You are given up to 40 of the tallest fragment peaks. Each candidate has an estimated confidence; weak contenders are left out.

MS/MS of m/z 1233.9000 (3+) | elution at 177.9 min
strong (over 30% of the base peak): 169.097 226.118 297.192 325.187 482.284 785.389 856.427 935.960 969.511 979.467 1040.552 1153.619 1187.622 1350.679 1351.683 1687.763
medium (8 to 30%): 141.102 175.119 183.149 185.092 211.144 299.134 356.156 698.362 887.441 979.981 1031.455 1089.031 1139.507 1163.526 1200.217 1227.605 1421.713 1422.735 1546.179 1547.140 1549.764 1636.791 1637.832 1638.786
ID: AGGGGSC(cam)DPLAPAGVPC(cam)AFSPHSQAYFALASTDGHLR
Match confidence: very likely
Modified residues: carbamidomethylation on C7 and carbamidomethylation on C17
Molecular formula: C160H239N47O51S2
Calculated mass: 3698.6994 Da
Precursor mass error: -5.7 ppm
Share of listed intensity explained: 68%
Observed mass: 3698.678 Da
Residues the ladder does not order: A1-F19, T32-D33, G34-L36
Identified fragments: y4 at 482.284, y8 at 856.427, y7 at 785.389, int. PAG at 226.118, y10 at 1040.552, y11 at 1187.622, y9 at 969.511, y17++ at 935.960, y12 isotope at 1351.683, int. PAGV at 325.187, y12 at 1350.679, y18++ at 979.467, int. AP at 169.097, y1 at 175.119, y15 at 1636.791, y16++ at 887.441, y13 at 1421.713, y6 at 698.362, int. PL-CO at 183.149, int. PL at 211.144, int. AP-CO at 141.102, int. SP at 185.092, y14 at 1549.764

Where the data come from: Sample from Homo sapiens. The sample: run type: fraction series; strain: HEK293; material: cells; dose: 250 µg peptide; fraction: 04. Precursors were fragmented using HCD.